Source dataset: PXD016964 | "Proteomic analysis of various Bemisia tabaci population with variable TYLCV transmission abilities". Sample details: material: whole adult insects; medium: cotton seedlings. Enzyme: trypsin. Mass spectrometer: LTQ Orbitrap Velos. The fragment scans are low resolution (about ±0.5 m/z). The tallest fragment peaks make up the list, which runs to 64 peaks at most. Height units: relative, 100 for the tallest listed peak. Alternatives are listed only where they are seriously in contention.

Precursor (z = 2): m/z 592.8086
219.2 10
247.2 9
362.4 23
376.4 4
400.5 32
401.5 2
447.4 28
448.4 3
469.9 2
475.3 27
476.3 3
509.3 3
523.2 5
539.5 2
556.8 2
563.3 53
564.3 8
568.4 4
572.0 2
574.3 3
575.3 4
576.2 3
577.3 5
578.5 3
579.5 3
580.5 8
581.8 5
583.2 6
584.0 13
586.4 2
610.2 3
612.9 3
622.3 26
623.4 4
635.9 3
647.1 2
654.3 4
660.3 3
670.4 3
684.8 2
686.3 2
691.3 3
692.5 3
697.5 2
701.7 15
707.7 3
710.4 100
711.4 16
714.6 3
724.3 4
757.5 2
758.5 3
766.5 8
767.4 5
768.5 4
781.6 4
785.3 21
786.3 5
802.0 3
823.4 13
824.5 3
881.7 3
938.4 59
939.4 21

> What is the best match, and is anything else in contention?
FVDIFYPGAR
Assignment confidence: secure, 99%
Competing matches: n/a

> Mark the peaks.
a2 at 219.2, b2 at 247.2, b3 at 362.4, y4 at 400.5, y4+i at 401.5, a4 at 447.4, b4 at 475.3, b4+i at 476.3, y5 at 563.3, y5+i at 564.3, prec-18(2+) at 584.0, b5 at 622.3, b5+i at 623.4, y6 at 710.4, y6+i at 711.4, b6 at 785.3, b6+i at 786.3, y7 at 823.4, y7+i at 824.5, y8 at 938.4

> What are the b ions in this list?
b2, b3, b4, b5 and b6.